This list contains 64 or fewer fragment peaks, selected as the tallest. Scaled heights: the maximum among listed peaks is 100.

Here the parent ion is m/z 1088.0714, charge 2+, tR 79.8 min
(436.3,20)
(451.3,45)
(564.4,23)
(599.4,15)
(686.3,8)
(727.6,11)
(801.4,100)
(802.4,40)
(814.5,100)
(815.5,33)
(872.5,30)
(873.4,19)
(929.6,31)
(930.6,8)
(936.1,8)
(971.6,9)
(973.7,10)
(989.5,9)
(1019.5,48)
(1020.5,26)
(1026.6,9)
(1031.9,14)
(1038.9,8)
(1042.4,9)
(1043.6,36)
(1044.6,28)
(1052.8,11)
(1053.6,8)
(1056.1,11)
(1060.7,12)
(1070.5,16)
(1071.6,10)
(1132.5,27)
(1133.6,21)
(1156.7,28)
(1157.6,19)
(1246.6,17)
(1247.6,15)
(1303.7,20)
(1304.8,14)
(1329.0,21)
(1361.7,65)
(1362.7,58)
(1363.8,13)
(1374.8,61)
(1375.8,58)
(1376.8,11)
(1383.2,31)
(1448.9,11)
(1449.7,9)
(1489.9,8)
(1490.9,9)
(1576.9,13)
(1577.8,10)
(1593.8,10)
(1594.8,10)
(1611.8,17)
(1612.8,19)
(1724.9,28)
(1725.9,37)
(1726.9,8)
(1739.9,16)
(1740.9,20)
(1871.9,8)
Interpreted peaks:
801.4	b4
814.5	y4
1361.7	b9
1374.8	y9
1362.7	b9 13C
1375.8	y9 13C
1019.5	b6
451.3	y1
802.4	b4 13C
1725.9	b12 13C
1043.6	y6
815.5	y4 13C
929.6	y5
872.5	b5
1156.7	y7
1724.9	b12
1044.6	y6 13C
1132.5	b7
1020.5	b6 13C
564.4	y2
1133.6	b7 13C
1740.9	y12 13C
1303.7	y8
436.3	b1
1157.6	y7 13C
1612.8	b11 13C
873.4	b5 13C
1611.8	b11
1246.6	b8
1739.9	y12
599.4	b2
1247.6	b8 13C
1304.8	y8 13C
1576.9	y11
727.6	y3
1594.8	b11-NH3
1577.8	y11 13C
1490.9	y10 13C
1026.6	y6-NH3
686.3	b3
1489.9	y10
930.6	y5 13C
Candidates, best first:
1. [TMTpro]-MYSDAFLNDSYLK[TMTpro], confident, 99%
Mods: a TMTpro tag on the N-terminus and a TMTpro tag on K13
Formula: C87[13C]14H153N17[15N]4O29S
Mass error: +3.1 ppm
Intensity explained: 83%
Bonds covered: 12 of 12
Observed mass: 2174.128 Da

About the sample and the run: Taxon: Homo sapiens. Recorded for this sample: material: retina (macular punch inferior to fovea); mixed in multiplex: post-mortem interval 12 h and 18 h, 7 donors; fraction: high pH fraction 30% acetonitrile. Digest: trypsin. Mass spectrometer: Orbitrap Eclipse. Fragmentation method: CID. Fragments were measured at unit resolution, so match them within 0.5 m/z.